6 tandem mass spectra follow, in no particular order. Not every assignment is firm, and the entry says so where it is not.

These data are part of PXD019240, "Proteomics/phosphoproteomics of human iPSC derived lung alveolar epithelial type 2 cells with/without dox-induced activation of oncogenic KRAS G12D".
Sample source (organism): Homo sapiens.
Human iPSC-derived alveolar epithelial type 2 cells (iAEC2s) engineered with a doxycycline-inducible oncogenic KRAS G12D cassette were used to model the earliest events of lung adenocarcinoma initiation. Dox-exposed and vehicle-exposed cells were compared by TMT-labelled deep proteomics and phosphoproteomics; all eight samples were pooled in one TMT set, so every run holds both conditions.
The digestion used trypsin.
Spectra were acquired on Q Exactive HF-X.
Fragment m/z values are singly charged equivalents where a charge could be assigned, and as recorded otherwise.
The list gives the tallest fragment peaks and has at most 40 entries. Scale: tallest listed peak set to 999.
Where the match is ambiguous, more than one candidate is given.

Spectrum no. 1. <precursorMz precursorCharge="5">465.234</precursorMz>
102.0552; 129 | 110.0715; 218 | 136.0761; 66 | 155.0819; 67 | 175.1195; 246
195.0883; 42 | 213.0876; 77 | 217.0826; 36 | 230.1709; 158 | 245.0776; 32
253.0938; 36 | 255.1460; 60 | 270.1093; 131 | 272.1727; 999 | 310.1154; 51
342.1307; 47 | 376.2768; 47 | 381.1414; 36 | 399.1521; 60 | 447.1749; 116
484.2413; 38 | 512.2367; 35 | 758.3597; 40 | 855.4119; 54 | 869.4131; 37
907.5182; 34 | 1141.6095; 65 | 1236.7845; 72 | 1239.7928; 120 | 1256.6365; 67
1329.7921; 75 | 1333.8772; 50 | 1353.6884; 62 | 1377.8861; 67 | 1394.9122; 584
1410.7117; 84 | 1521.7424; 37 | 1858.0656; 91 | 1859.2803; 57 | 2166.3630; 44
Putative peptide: GPDELEGPDSK[+229.1629]LHHGHDPR
Match probability: 90%
What each peak is:
- 102.06: Imm-E
- 110.07: Imm-H
- 155.08: b2+
- 175.12: y1+
- 195.09: int. HG
- 213.09: int. PD
- 217.08: int. DE-CO
- 230.17: whole tag
- 245.08: int. DE
- 253.09: int. HD
- 255.15: y2-NH3+
- 270.11: b3+
- 272.17: y2+
- 310.12: int. GHD
- 342.13: int. PDE
- 381.14: b4-H2O+
- 399.15: b4+
- 447.17: int. HGHD
- 484.24: a5+
- 512.24: b5+
- 907.52: int. PDSK[+229.1629]LH

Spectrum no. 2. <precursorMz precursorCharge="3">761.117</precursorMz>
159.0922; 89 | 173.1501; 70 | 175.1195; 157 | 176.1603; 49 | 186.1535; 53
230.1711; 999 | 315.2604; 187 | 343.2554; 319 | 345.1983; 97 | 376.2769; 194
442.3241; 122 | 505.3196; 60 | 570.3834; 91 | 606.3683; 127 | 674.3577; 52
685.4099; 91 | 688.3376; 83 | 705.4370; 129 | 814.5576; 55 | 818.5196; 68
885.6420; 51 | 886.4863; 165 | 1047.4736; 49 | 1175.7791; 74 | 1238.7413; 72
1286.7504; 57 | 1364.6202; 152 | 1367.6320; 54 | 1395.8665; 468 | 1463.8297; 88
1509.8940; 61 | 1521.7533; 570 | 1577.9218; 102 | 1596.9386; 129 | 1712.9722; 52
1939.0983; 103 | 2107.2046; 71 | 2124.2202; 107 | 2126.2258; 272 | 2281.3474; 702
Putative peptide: [+229.1629]-IVQN[+0.9840]SNGYK[+229.1629]IVTEK[+229.1629]
Match probability: 85%
Not ruled out: [+229.1629]-IVQNSN[+0.9840]GYK[+229.1629]IVTEK[+229.1629] 15%
The site of the modification is ambiguous.
What each peak is (best match):
- 230.17: whole tag
- 315.26: a1+
- 343.26: b1+
- 376.28: y1+
- 442.32: b2+
- 505.32: y2+
- 570.38: b3+
- 606.37: y3+
- 685.41: b4+
- 705.44: y4+
- 818.52: y5+
- 886.49: b6+
- 1175.78: y6+
- 1395.87: y8+
- 1463.83: b9+
- 1596.94: y10+
- 1939.10: y13+
- 2281.35: precursor+

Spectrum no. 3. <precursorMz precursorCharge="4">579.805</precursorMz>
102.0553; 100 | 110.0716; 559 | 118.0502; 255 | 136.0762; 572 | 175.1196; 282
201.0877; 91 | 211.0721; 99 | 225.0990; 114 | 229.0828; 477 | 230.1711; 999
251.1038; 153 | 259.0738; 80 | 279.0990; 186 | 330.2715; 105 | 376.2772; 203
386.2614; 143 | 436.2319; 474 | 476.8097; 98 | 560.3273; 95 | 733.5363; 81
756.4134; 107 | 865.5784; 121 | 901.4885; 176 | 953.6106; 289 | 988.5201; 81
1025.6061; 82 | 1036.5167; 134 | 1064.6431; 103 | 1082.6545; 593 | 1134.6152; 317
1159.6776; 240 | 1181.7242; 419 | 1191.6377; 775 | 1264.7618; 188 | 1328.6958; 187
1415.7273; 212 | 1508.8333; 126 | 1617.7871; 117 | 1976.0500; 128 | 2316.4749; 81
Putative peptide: [+229.1629]-QLK[+100.0160]SDSHGPK[+229.1629]EDGGFR
Match probability: 40%
What each peak is:
- 102.06: Imm-E
- 110.07: Imm-H
- 175.12: y1+
- 230.17: whole tag
- 436.23: y4+
- 756.41: int. PK[+229.1629]EDG
- 901.49: b5+
- 988.52: b6+
- 1134.62: y8+
- 1191.64: y9+
- 1328.70: y10+
- 1415.73: y11+
- 1617.79: y13+

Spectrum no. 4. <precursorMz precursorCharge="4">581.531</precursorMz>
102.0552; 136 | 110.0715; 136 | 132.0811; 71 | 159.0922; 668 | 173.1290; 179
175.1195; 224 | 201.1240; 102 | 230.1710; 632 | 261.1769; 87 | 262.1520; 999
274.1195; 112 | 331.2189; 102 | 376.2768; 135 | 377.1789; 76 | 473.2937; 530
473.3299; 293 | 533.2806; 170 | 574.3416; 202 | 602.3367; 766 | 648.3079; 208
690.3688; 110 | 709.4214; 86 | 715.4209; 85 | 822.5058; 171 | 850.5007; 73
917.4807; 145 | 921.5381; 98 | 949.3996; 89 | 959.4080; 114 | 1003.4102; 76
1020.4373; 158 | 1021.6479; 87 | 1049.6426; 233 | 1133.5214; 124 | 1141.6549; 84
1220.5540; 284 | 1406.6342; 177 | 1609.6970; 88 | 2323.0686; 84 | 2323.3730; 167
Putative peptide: [+229.1629]-KDELSDWSLAGEDDRDSR
Match probability: 85%
Not ruled out: K[+229.1629]DELSDWSLAGEDDRDSR 15%
The site of the modification is ambiguous.
What each peak is (best match):
- 102.06: Imm-E
- 159.09: Imm-W
- 173.13: int. LS-CO
- 175.12: y1+
- 201.12: int. LS
- 230.17: whole tag
- 262.15: y2+
- 274.12: int. WS
- 377.18: y3+
- 473.29: b2+
- 533.28: y4+
- 574.34: a3+
- 602.34: b3+
- 648.31: y5+
- 715.42: b4+
- 917.48: b6+
- 949.40: y8+
- 1003.41: y9-NH3+
- 1020.44: y9+
- 1133.52: y10+
- 1220.55: y11+
- 1406.63: y12+

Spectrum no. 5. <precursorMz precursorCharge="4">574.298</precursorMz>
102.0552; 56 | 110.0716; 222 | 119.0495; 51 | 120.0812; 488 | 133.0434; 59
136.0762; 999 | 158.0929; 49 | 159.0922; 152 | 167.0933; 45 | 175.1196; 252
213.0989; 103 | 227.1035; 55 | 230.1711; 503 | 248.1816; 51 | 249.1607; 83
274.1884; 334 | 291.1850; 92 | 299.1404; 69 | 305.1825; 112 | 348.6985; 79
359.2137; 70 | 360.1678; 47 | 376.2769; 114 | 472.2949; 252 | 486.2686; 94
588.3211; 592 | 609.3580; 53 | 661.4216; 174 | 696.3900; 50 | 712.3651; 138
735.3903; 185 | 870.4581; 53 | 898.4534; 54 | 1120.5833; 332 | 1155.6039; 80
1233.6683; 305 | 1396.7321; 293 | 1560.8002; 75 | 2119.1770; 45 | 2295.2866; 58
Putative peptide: [+229.1629]-KDDFYYLSQEDK[+229.1629]ER
Match probability: 70%
Not ruled out: K[+229.1629]DDFYYLSQEDK[+229.1629]ER 25%
The site of the modification is ambiguous.
What each peak is (best match):
- 102.06: Imm-E
- 120.08: Imm-F
- 136.08: Imm-Y
- 158.09: y1-NH3+
- 175.12: y1+
- 230.17: whole tag
- 588.32: b3+
- 661.42: y3+
- 735.39: b4+
- 870.46: a5+
- 898.45: b5+
- 1120.58: y7+
- 1233.67: y8+
- 1396.73: y9+

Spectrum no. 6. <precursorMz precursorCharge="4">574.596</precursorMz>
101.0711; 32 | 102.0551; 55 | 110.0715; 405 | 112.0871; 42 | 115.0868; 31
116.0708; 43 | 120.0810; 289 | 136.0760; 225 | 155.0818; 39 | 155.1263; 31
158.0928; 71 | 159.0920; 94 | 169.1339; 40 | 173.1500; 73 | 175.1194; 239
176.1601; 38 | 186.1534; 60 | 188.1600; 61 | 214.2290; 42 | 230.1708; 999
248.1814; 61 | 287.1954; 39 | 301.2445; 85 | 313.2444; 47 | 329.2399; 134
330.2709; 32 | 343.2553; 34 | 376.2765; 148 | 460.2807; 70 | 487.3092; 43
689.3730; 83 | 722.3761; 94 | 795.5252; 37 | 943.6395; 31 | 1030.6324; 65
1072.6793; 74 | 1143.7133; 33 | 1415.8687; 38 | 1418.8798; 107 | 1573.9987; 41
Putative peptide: [+229.1629]-VMFN[+0.9840]GK[+229.1629]K[+229.1629]LPVNGFR
Match probability: 55%
What each peak is:
- 112.09: Imm-R-NH3
- 120.08: Imm-F
- 158.09: y1-NH3+
- 175.12: y1+
- 230.17: whole tag
- 301.24: a1+
- 329.24: b1+
- 460.28: b2+
- 689.37: y6+
- 722.38: b4+
- 1574.00: y10+